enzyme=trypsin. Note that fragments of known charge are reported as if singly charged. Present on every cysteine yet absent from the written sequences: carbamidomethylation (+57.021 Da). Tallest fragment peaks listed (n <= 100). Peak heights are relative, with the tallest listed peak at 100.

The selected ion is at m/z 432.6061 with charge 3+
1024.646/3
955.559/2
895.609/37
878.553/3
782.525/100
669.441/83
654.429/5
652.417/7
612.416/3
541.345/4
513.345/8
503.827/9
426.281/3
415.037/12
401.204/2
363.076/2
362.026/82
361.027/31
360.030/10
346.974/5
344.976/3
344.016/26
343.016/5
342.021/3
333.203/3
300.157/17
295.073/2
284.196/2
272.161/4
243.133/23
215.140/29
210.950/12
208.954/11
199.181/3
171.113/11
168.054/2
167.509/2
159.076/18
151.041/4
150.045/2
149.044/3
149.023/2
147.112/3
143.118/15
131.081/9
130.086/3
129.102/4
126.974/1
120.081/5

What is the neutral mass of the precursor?
Mass (neutral) 1294.796 Da, computed as (m/z − 1.00728) × 3.

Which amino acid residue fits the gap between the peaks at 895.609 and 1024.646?
Gap of 129.037 observed, consistent with residue mass 129.043 for glutamate (E).

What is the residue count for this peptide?
Residues: 12.

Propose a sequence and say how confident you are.
  TGLEILGVRPLK: 0.99

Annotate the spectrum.
y7 782.525, y6 669.441, y8 895.609, int(LE-28) 215.140, int(LE) 243.133, b2 159.076, int(GLE) 300.157, int(GL-28) 143.118, int(GL) 171.113, y9-18^2 503.827, a2 131.081, y6-17 652.417, y1-18 129.102, b3 272.161, y1 147.112, y1-17 130.086, y9 1024.646, int(LGVR) 426.281, y5 612.416, b4 401.204, int(ILG) 284.196

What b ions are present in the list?
b2, b3 and b4.

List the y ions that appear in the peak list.
y1, y5, y6, y7, y8 and y9.

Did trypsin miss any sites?
Missed cleavages: none.